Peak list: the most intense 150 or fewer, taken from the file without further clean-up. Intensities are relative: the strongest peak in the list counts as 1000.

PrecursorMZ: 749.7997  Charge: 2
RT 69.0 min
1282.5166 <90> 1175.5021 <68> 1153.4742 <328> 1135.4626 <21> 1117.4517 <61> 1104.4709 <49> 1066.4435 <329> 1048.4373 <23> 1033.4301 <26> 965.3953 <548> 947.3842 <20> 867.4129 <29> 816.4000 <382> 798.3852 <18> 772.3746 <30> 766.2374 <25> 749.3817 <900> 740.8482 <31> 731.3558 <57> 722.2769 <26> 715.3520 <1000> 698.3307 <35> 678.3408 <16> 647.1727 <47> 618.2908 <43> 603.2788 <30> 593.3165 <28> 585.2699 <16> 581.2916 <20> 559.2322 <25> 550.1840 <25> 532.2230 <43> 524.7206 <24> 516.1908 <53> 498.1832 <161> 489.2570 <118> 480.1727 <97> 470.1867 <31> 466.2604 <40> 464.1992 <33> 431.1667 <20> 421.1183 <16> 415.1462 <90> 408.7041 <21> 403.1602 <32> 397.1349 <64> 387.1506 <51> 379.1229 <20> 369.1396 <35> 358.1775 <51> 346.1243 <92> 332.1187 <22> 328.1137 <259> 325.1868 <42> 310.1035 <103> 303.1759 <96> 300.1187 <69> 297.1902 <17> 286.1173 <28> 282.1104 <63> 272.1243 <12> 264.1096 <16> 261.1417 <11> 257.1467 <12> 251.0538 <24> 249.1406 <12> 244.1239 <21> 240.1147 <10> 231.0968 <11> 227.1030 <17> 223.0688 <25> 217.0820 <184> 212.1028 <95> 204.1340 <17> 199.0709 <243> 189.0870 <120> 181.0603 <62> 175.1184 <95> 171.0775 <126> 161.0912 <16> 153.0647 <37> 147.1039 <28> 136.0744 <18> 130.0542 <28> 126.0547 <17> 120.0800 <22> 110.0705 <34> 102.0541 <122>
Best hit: ESESTC(mmts)TPEWQR (99%)
Modifications: methylthio (MMTS) blocking on C6
Share of listed intensity explained: 58%
Neutral mass: 1497.585 Da
Fragment ions: a1 at 102.0541 | y1 at 175.1184 | a2 at 189.0870 | b2-H2O at 199.0709 | b2 at 217.0820 | int PE at 227.1030 | int TC(mmts) at 251.0538 | y2 at 303.1759 | b3-H2O at 328.1137 | b3 at 346.1243 | y6++ at 408.7041 | b4-H2O at 415.1462 | y3 at 489.2570 | b5-H2O at 516.1908 | y8-H2O++ at 524.7206 | y5-NH3 at 698.3307 | y5 at 715.3520 | b7-H2O at 766.2374 | y6-H2O at 798.3852 | y6 at 816.4000 | y7-H2O at 947.3842 | y7 at 965.3953 | y8-H2O at 1048.4373 | y8 at 1066.4435 | y9-H2O at 1135.4626 | y9 at 1153.4742 | y10 at 1282.5166

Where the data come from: Derived from Heligmosomoides polygyrus bakeri. Experimental condition: material: excretory-secretory products; time: L4 stage (6 days post infection). Enzyme used for proteolysis: trypsin. The instrument used was LTQ Orbitrap Elite.